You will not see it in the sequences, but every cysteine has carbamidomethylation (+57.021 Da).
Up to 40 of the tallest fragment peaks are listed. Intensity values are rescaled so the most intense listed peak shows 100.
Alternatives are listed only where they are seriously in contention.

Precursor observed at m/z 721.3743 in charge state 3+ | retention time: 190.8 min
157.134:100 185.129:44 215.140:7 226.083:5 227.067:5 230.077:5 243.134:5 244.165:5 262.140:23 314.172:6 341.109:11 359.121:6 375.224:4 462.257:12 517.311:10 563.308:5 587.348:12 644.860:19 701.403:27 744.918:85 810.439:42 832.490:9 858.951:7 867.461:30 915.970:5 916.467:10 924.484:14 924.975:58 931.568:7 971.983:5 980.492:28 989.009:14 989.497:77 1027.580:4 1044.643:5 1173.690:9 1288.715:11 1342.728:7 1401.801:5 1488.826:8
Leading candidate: ALEN(+0.98)NMSLDEIVRLTSIDK
Match probability: 90%
Other contenders: n/a
PTMs: deamidation on N4; Chemical formula: C91H156N24O34S; Calculated mass: 2161.0936 Da; Precursor error: +3.4 ppm; Intensity explained: 91%; Order taken from the database: A1-L2, R13-L14, D18-K19
Peak labels: 157.134 is a2; 744.918 is y13^2+; 989.497 is y17^2+; 924.975 is y16^2+; 185.129 is b2; 810.439 is y14^2+; 867.461 is y15^2+; 980.492 is y17-H2O^2+; 701.403 is y12^2+; 262.140 is y2; 644.860 is y11^2+; 462.257 is y4; 587.348 is y10^2+; 341.109 is EN(+0.98)N-H2O internal; 1288.715 is y11; 916.467 is y16-NH3^2+; 1173.690 is y10; 832.490 is y7; 1488.826 is y13; 215.140 is LT internal; 931.568 is y8; 858.951 is y15-NH3^2+; 359.121 is EN(+0.98)N internal; 314.172 is b3; 243.134 is LE internal; 915.970 is y16-H2O^2+; 563.308 is y5; 1044.643 is y9; 230.077 is N(+0.98)N internal; 1401.801 is y12; 375.224 is y3

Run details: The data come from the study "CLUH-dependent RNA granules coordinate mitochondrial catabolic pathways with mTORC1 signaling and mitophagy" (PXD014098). Taxon: Mus musculus. Experimental condition: material: primary hepatocytes; genotype: liver-specific Cluh knockout. Digestion protease: trypsin. Fragmentation was carried out by HCD, with Q Exactive as the instrument.